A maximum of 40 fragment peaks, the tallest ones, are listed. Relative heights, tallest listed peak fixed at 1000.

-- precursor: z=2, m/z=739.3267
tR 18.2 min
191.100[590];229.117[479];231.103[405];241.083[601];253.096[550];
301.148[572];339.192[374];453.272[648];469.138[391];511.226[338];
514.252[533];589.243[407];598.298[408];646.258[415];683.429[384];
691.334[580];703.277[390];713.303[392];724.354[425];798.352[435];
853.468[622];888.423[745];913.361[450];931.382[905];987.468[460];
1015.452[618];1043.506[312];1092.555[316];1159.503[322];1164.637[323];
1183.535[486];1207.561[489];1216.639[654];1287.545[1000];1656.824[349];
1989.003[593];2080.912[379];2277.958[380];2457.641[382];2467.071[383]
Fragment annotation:
ion	m/z
y2 +TA	191.100
b2 +DH	253.096
b5 +TYE	646.258
b6 +G	703.277
b8 +LD	931.382
b10 +ID	1159.503
b11 +Q	1287.545
y3-H2O	301.148
y11-H2O	1207.561
b7-H2O	798.352
b8-H2O	913.361
Match: DHTYEGLDIDQTA (99%)
Mods: none
Molecular formula: C62H92N16O26
Theoretical neutral mass: 1476.6369 Da
Explained intensity: 31%
Bonds covered: 6 of 12
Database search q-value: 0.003
Order not fixed by the main ion series: D1-H2, T3-E5, L7-D8, I9-D10, T12-A13

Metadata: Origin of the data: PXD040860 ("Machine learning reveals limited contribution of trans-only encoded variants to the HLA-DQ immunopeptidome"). In terms of species, the sample is from Homo sapiens. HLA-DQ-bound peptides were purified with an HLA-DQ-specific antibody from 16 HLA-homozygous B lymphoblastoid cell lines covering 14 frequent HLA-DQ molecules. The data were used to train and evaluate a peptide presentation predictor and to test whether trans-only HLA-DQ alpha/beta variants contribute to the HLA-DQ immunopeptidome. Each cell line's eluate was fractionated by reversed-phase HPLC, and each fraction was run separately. Sample details: run type: fraction series; strain: IHW09023; material: HLA-homozygous B lymphoblastoid cells; medium: RPMI with 15% fetal bovine serum and sodium pyruvate; extract: HLA-DQ-bound peptides (SPVL3 antibody affinity eluate); fraction: RP-HPLC fraction 19. Which protease was used? None; the peptides were measured undigested. Run on TripleTOF 5600.